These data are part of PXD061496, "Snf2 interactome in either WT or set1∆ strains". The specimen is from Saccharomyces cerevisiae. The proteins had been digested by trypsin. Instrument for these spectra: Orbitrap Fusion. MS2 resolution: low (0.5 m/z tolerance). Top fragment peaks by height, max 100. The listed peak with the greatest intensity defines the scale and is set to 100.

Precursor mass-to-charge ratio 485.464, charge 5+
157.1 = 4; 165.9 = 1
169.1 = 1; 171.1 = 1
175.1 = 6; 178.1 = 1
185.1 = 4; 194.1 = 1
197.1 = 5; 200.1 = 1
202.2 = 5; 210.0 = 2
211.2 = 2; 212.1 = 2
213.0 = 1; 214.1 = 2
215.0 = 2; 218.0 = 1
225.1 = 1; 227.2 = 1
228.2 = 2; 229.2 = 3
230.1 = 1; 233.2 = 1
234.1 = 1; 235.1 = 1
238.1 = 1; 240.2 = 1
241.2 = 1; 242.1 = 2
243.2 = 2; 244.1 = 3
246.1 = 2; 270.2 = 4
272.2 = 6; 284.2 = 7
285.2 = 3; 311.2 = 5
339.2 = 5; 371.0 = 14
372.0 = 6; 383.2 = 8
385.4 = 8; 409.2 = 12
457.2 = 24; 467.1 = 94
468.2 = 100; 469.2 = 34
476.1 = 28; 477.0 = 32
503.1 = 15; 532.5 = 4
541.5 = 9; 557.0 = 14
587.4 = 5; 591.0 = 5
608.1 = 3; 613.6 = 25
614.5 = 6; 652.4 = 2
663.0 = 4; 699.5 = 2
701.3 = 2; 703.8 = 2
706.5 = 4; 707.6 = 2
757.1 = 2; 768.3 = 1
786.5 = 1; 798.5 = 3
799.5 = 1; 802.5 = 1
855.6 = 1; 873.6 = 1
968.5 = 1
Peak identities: y1 +R at 175.1, y9++ at 557.0, y10++ +L at 613.6, y11++ +V at 663.0, y12++ +S at 706.5, b2 +IA at 185.1, a3 at 270.2, b4-NH3 or y10+++ at 409.2, b10-H2O++ or b5 at 541.5
Plausible peptides: {"IALQDKEITSVLSNLHES[+27.9949]NKR": "possible, 40%", "IALQDKEITSVLS[+27.9949]NLHESNKR": "unlikely, 35%", "IALQDKEITSVLSNLHESNK[+27.9949]R": "unlikely, 10%", "anything else": "unlikely, 15%"}
Localization is not certain.
Measured neutral mass: 2422.284 Da